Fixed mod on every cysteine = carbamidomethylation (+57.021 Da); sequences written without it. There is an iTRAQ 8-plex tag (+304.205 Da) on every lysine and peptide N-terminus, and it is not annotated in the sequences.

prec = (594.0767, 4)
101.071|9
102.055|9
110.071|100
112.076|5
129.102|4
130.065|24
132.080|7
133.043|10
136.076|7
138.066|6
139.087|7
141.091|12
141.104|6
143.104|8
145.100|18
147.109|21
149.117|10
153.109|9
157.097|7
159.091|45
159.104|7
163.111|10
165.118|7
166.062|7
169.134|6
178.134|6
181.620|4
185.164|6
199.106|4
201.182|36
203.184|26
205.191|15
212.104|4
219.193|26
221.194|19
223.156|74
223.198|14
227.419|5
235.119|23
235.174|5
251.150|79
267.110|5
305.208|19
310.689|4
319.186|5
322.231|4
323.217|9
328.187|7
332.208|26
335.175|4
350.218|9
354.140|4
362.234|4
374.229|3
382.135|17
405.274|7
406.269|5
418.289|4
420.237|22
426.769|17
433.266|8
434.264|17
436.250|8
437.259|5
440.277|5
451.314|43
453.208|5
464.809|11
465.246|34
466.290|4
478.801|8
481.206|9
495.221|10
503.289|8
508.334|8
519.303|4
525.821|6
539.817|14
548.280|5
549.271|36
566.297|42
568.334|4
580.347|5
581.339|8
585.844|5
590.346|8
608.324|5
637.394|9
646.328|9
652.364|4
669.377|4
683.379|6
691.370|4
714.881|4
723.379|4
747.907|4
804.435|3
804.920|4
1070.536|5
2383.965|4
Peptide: DKPETWENQWK (90%)
Modified residues: only the fixed ones
Precursor error: -4.9 ppm
Matched intensity: 18%
Observed mass: 2372.278 Da
Residues the ladder does not order: P3-E4
Peak labels: 101.071 -> immonium Q; 102.055 -> immonium E; 159.091 -> immonium W; 305.208 -> whole tag; 310.689 -> y2-NH3++; 420.237 -> b1; 426.769 -> b2++; 451.314 -> y1; 466.290 -> b3-H2O++; 539.817 -> b4++; 581.339 -> b5-H2O++; 590.346 -> b5++; 637.394 -> y2; 683.379 -> b6++; 747.907 -> b7++; 804.920 -> b8++

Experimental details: The sample material stems from Capra hircus. Sample conditions: strain: Anhui white goat; material: ovary; itraq mix: prepubertal and pubertal ovaries. The peptides result from digestion with trypsin. MS used: Q Exactive HF.